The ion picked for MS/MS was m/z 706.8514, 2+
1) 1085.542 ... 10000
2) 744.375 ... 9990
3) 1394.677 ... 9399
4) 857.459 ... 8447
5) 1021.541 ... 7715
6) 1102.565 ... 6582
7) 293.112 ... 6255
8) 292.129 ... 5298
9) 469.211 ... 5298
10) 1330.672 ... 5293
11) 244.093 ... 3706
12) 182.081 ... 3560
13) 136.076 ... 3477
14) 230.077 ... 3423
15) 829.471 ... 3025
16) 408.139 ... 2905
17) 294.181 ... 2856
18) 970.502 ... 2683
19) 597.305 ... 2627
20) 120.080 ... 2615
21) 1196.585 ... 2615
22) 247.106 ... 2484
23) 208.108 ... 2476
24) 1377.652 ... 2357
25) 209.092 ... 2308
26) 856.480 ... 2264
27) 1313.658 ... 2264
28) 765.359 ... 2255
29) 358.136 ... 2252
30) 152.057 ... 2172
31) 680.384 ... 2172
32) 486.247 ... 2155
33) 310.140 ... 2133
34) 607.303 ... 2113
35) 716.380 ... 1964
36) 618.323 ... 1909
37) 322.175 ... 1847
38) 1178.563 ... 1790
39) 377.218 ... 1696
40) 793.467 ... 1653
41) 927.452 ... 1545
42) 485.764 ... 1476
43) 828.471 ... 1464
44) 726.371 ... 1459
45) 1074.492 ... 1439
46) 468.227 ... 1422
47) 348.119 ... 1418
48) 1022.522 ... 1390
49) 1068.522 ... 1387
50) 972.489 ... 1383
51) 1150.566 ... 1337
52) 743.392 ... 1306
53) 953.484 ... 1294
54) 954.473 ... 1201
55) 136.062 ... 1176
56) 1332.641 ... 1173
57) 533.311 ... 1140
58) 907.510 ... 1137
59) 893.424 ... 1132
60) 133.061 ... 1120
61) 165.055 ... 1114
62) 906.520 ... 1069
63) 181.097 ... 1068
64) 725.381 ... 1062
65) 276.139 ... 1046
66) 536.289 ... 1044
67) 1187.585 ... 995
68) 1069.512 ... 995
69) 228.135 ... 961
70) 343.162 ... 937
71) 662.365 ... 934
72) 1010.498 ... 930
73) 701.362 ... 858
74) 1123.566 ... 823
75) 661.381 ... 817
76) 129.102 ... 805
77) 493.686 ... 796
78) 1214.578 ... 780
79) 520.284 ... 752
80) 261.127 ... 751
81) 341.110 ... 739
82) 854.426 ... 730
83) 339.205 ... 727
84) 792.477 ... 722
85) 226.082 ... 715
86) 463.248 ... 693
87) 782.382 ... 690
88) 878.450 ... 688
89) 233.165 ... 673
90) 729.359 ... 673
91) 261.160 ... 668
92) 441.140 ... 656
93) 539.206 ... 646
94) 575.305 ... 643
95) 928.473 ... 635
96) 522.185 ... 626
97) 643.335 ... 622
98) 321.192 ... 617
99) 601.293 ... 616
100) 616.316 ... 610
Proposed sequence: QPIM(ox)KFINDQY, very strong, 99%
PTMs: oxidation on M4
Formula: C64H97N15O19S
Theoretical neutral mass: 1411.6806 Da
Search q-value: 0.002
Organism: Homo sapiens
Neutral mass: 1411.688 Da
Fragment ions: 1085.542 b9-H2O, 744.375 b6-NH3, 857.459 b7-NH3, 293.112 y2-NH3, 292.129 y2-H2O, 469.211 b4-NH3, 244.093 int. DQ, 182.081 y1, 136.076 imm Y, 230.077 int. ND, 408.139 y3-NH3, 970.502 b8-H2O, 597.305 b5-NH3, 120.080 imm F, 208.108 b2-H2O, 209.092 b2-NH3, 856.480 b7-H2O, 358.136 int. NDQ, 486.247 b4, 310.140 y2, 607.303 b10-H2O++, 322.175 b3-NH3, 927.452 y7, 485.764 b8-H2O++, 1074.492 y8, 468.227 b4-H2O, 743.392 b6-H2O, 276.139 int. M(ox)K, 536.289 int. IM(ox)KF, 1187.585 y9, 228.135 int. IN, 343.162 int. IND, 1010.498 y8-CH4SO, 1214.578 b10-NH3, 261.127 int. IM(ox), 339.205 b3, 233.165 int. FI-CO, 261.160 int. FI, 539.206 y4, 522.185 y4-NH3, 321.192 b3-H2O, 616.316 b10++

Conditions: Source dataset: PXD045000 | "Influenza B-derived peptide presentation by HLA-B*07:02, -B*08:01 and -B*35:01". Sample origin: Homo sapiens. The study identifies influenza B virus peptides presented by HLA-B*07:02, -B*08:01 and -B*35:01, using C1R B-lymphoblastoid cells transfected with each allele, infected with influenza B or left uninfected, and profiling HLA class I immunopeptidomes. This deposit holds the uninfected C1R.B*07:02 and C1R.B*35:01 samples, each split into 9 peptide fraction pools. Sample details: strain: C1R.B*35:01; material: B-lymphoblastoid cells; genotype: transfected with HLA-B*35:01; treatment: uninfected; extract: HLA class I peptides immunopurified with W6/32 antibody; fraction: pool 3. The peptides were not produced by a protease digestion step. These spectra were measured on Q Exactive.